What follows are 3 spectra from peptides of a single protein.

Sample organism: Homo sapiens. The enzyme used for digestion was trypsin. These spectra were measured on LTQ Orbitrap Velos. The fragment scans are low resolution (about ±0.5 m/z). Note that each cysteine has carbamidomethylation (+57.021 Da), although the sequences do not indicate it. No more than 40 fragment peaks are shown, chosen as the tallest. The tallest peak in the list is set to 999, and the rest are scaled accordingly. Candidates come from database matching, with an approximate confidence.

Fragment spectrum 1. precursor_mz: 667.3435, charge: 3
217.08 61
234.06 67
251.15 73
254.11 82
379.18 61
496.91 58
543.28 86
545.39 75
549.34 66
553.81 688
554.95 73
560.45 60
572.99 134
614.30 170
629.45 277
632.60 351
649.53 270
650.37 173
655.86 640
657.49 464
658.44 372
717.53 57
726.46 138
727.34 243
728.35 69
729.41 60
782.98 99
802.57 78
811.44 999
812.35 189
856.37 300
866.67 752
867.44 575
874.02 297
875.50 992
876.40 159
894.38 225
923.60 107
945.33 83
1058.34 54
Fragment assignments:
- 254.11: y2 +VK[Label:13C(6)15N(2)]
- 543.28: y4 +CE
- 614.30: y5 +A
- 727.34: y6 +L
- 856.37: y7 +E
- 496.91: y8 2+ +K[Label:13C(6)15N(2)]
- 553.81: y9 2+ +N
- 726.46: y12 2+ +ETD
- 782.98: y13 2+ +L
- 811.44: y14 2+ +G
- 875.50: y15 2+ +Q
- 629.45: y16 3+ +K[Label:13C(6)15N(2)]
- 251.15: b2 +NK[Label:13C(6)15N(2)]
- 379.18: b3 +Q
- 549.34: b5 +GL
- 894.38: b8 +ETD
- 572.99: b10 2+ +NK[Label:13C(6)15N(2)]
- 874.02: b15 2+
- 923.60: b16 2+ +V
- 717.53: y12-H2O 2+
- 802.57: y14-H2O 2+
- 234.06: b2-NH3
- 728.35: y6 isotope
Putative IDs: {"NK[Label:13C(6)15N(2)]QGLETDNK[Label:13C(6)15N(2)]ELACEVK[Label:13C(6)15N(2)]": 0.99}

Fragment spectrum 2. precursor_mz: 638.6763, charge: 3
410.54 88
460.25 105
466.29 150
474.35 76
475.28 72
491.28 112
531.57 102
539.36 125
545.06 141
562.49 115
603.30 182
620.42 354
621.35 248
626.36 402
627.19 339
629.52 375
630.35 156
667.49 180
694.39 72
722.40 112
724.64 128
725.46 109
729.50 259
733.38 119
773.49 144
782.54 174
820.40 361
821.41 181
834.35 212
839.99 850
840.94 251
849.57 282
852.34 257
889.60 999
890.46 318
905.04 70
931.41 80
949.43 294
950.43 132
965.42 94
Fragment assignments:
- 491.28: y4
- 620.42: y5 +E
- 733.38: y6 +L
- 820.40: y7 +S
- 949.43: y8 +E
- 667.49: y12 2+
- 782.54: y14 2+ +DD
- 839.99: y15 2+ +D
- 889.60: y16 2+ +V
- 694.39: b6
- 852.34: b8 +GT
- 965.42: b9 +I
- 603.30: y5-NH3
- 931.41: y8-H2O
- 773.49: y14-H2O 2+
- 834.35: b8-H2O
- 466.29: b4 or y8-H2O 2+
- 821.41: y7 isotope
- 950.43: y8 isotope
Putative IDs: {"K[Label:13C(6)15N(2)]VDDDLGTIESLEEAK[Label:13C(6)15N(2)]K[Label:13C(6)15N(2)]": 0.99}

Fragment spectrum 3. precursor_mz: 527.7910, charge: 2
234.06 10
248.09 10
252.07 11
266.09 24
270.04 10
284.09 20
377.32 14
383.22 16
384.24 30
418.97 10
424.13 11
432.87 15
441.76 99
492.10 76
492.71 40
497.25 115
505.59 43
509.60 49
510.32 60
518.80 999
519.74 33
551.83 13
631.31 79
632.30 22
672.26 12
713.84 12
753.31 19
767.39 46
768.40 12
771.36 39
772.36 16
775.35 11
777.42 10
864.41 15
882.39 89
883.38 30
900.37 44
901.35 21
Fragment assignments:
- 284.09: y2 +EK[Label:13C(6)15N(2)]
- 383.22: y3 +V
- 631.31: y5 +TF
- 767.39: y6 +K[Label:13C(6)15N(2)]
- 384.24: y6 2+
- 882.39: y7 +D
- 424.13: b4
- 672.26: b6 +TF
- 771.36: b7 +V
- 900.37: b8 +E
- 266.09: y2-H2O
- 497.25: a5
- 441.76: y7 2+ or b8-H2O 2+
- 518.80: precursor-H2O 2+
- 632.30: y5 isotope
- 768.40: y6 isotope
- 772.36: b7 isotope
- 901.35: b8 isotope
Putative IDs: {"ATDK[Label:13C(6)15N(2)]TFVEK[Label:13C(6)15N(2)]": 0.99}

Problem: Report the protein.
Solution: Myosin-10 (MYH10, P35580).